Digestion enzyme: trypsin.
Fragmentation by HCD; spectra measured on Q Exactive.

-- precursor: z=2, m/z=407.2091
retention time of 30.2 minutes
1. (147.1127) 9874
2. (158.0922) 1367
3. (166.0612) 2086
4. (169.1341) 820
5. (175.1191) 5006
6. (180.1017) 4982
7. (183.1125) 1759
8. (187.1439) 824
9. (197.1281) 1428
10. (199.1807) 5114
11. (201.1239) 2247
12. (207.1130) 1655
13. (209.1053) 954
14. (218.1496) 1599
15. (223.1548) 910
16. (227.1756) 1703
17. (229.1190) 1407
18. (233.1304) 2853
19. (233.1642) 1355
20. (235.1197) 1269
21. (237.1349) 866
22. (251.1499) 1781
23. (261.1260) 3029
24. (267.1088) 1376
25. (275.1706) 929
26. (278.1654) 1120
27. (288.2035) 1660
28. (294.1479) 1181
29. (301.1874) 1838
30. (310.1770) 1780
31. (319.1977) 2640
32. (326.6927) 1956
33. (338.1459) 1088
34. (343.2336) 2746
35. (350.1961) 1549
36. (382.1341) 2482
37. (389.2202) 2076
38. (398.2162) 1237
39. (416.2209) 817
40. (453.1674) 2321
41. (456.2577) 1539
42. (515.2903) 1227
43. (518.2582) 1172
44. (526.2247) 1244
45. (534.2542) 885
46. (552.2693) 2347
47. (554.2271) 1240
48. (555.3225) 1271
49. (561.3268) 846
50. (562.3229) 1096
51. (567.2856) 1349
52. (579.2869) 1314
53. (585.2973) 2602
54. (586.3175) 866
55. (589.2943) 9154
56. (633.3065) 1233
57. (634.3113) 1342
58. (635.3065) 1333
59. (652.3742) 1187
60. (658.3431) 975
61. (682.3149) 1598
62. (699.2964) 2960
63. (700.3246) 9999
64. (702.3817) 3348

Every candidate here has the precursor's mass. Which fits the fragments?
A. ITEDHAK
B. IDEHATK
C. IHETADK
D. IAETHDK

Option B. Count of matched b and y ions: 3 for A, 6 for B, 4 for C and 3 for D.

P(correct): 98%
Peak identities: 147.1127 y1, 201.1239 a2, 229.1190 b2, 301.1874 y3-H2O, 319.1977 y3, 338.1459 internal-EHA, 382.1341 internal-DEH, 456.2577 y4, 567.2856 y5-H2O, 585.2973 y5, 682.3149 y6-H2O, 700.3246 y6